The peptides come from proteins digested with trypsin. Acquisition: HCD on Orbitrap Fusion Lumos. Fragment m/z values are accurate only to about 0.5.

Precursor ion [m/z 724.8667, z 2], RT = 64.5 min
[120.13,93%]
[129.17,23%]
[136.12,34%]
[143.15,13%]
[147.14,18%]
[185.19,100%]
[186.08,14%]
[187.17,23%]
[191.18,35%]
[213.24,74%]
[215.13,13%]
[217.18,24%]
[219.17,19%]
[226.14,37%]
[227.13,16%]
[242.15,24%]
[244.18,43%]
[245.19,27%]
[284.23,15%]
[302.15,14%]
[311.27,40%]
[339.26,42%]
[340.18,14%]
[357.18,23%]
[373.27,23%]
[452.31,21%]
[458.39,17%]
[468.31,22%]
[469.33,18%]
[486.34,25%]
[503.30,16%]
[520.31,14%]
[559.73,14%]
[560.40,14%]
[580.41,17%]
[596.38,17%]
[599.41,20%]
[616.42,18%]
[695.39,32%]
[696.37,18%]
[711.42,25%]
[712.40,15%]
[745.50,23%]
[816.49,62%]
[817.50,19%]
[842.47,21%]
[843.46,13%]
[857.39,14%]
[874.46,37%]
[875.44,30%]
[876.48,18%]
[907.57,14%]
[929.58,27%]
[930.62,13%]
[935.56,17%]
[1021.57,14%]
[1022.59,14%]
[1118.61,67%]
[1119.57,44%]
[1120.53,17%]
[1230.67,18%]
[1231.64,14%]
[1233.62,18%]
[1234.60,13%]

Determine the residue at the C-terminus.
Lysine [K].

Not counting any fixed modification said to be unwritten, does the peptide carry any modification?
No modification to report.

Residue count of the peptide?
Number of residues: 13.

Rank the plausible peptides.
AFDDAIAELDQLK [almost certain]

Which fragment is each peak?
immonium F	120.13
y1-H2O+	129.17
y1+	147.14
a2+	191.18
b2+	219.17
y2-H2O+	242.15
y6++	373.27
y4-NH3+	486.34
y4+	503.30
b5+	520.31
y5-NH3+	599.41
y5+	616.42
y6+	745.50
y7+	816.49
y7+ isotope	817.50
y8+	929.58
y8+ isotope	930.62
y11+	1230.67
y11+ isotope	1231.64

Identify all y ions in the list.
y1, y4, y5, y6, y7, y8 and y11.

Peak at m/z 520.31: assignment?
The peak at m/z 520.31 belongs to b5+, i.e. the first 5 residues (AFDDA), charge 1+.